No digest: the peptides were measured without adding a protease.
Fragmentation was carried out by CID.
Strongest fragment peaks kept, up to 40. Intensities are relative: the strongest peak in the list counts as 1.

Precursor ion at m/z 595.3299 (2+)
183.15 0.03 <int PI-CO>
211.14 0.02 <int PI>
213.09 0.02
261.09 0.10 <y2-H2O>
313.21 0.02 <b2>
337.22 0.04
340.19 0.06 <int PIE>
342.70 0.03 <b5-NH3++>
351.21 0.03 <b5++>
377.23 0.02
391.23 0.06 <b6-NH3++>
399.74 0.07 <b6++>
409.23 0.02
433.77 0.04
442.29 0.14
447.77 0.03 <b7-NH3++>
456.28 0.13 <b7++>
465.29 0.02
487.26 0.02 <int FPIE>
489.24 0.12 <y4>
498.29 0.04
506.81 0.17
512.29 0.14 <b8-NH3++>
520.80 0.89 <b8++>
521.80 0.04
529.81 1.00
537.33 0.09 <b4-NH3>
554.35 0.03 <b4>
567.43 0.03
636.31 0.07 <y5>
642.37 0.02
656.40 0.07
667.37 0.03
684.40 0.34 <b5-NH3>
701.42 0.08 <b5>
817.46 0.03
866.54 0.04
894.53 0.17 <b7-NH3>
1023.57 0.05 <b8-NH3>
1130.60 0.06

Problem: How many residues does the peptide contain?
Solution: A total of 9 residues.

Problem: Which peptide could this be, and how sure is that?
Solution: RRIQFPIEM, 99%

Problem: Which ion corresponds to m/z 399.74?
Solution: Assignment for m/z 399.74: b6++, i.e. the first 6 residues (RRIQFP), charge 2+.